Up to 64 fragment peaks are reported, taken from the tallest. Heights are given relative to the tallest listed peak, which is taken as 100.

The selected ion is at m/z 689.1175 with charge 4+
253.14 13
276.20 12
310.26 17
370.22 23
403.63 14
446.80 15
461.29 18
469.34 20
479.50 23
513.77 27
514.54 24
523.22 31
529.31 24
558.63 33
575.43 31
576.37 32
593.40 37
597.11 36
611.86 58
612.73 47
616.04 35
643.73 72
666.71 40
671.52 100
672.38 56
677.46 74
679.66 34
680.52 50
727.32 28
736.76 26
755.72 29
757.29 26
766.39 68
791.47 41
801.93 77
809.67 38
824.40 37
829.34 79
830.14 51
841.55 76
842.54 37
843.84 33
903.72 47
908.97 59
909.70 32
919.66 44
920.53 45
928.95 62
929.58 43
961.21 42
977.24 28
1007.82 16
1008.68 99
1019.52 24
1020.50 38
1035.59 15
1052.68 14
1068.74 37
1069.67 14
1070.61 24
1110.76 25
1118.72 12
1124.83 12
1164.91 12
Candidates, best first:
  HDVNEDNIDVAFVPGAFEIPLVAK(+8.01)K(+8.01) | fairly high
Modified residues: a heavy SILAC label on K24 and a heavy SILAC label on K25; Molecular formula: C113[13C]12H193N27[15N]4O38; Calculated mass: 2752.4407 Da; Mass error: +0.1 ppm; Share of listed intensity explained: 26%; Order not shown by the fragments: H1-D2, V3-N7, F12-V13, P14-I19, P20-L21, V22-K25
Labelled peaks:
253.14 13 b2
276.20 12 none
310.26 17 none
370.22 23 none
403.63 14 none
446.80 15 none
461.29 18 y4
469.34 20 b8^2+
479.50 23 none
513.77 27 none
514.54 24 none
523.22 31 none
529.31 24 none
558.63 33 none
575.43 31 none
576.37 32 b10^2+
593.40 37 none
597.11 36 none
611.86 58 b11^2+
612.73 47 none
616.04 35 none
643.73 72 y12^2+
666.71 40 none
671.52 100 y6
672.38 56 y6 isotope
677.46 74 none
679.66 34 none
680.52 50 none
727.32 28 none
736.76 26 none
755.72 29 none
757.29 26 none
766.39 68 y14^2+
791.47 41 none
801.93 77 y15^2+
809.67 38 none
824.40 37 b7
829.34 79 none
830.14 51 none
841.55 76 none
842.54 37 none
843.84 33 none
903.72 47 none
908.97 59 y17^2+
909.70 32 none
919.66 44 none
920.53 45 none
928.95 62 none
929.58 43 none
961.21 42 none
977.24 28 none
1007.82 16 none
1008.68 99 none
1019.52 24 none
1020.50 38 none
1035.59 15 none
1052.68 14 b9
1068.74 37 none
1069.67 14 none
1070.61 24 none
1110.76 25 none
1118.72 12 none
1124.83 12 none
1164.91 12 none

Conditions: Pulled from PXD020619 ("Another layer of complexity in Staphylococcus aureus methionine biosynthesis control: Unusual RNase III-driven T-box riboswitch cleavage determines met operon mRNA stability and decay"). Species of origin: Staphylococcus aureus subsp. aureus str. Newman. Sample conditions: strain: Newman; material: cells; medium: chemically defined medium without methionine; treatment: methionine addition after methionine deprivation; dose: 10 mM methionine. Proteins were subjected to digestion with trypsin. The fragment scans are low resolution (about ±0.5 m/z).